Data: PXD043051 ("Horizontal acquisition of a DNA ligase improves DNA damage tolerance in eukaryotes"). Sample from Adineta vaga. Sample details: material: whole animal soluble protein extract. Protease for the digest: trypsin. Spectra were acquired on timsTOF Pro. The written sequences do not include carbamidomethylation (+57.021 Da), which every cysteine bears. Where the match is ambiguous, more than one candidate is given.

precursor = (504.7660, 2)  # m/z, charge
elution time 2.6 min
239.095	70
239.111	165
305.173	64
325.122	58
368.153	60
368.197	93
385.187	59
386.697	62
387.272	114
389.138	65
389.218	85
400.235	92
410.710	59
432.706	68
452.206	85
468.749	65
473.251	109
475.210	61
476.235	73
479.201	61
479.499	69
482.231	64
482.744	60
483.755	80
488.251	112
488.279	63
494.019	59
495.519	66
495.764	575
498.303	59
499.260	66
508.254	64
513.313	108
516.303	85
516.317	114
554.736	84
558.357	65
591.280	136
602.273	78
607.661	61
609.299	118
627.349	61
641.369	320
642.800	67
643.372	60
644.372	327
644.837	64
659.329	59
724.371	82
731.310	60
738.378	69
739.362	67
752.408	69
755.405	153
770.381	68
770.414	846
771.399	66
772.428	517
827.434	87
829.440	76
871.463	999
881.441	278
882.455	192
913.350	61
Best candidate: HTEQLQPR
Match probability: 0.65
Other candidates: HTEQIQPR (confidence 0.30)
The I/L forms fit the peaks equally well.
Labelled peaks (first sequence):
400.235: y3
513.313: y4
641.369: y5
770.414: y6
871.463: y7
239.111: b2
368.153: b3
609.299: b5
752.408: y6-H2O
591.280: b5-H2O
495.764: precursor-H2O 2+